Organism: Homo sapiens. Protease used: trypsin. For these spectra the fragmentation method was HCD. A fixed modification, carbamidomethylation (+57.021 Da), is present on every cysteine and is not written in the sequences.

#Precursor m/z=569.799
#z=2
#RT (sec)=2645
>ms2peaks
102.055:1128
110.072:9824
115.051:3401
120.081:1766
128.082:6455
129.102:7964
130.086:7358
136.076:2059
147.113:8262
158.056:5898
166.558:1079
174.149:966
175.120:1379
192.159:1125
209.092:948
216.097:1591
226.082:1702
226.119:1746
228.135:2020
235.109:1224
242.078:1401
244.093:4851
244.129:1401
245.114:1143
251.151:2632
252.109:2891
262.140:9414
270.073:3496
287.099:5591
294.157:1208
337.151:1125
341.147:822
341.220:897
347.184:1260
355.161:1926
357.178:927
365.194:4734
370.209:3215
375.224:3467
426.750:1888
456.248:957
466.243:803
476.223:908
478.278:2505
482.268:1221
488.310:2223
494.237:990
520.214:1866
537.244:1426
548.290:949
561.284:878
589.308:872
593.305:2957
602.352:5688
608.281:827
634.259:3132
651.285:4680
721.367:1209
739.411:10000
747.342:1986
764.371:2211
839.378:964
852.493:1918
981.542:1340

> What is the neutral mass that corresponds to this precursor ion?
M = (m/z − 1.00728) × 2 = 1137.583 Da.

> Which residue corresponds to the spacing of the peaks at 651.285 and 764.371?
The match is leucine or isoleucine (L/I): gap 113.086, residue mass 113.084.

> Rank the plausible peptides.
1. [Carbamyl]-NELHNLLDK - firm

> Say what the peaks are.
y1 = 147.113 | y2 = 262.140 | y3 = 375.224 | y4 = 488.310 | y5 = 602.352 | y6 = 739.411 | y6 2+ = 370.209 | y7 = 852.493 | y7 2+ = 426.750 | y8 = 981.542 | b1 = 158.056 | b2 = 287.099 | b4 = 537.244 | b5 = 651.285 | b6 = 764.371 | y1-H2O = 129.102 | y1-NH3 = 130.086 | y2-H2O = 244.129 | y2-NH3 = 245.114 | y8-H2O 2+ = 482.268 | b2-NH3 = 270.073 | b4-NH3 = 520.214 | b5-NH3 = 634.259 | b6-NH3 = 747.342 | parent-NH3 2+ = 561.284 | int(NL) = 228.135 | int(LH) = 251.151 | int(HN) = 252.109 | int(NLL) = 341.220 | int(LHN) = 365.194 | int(NLLD) = 456.248 | int(LHNL) = 478.278 | int(ELHN) = 494.237 | imm(E) = 102.055 | imm(H) = 110.072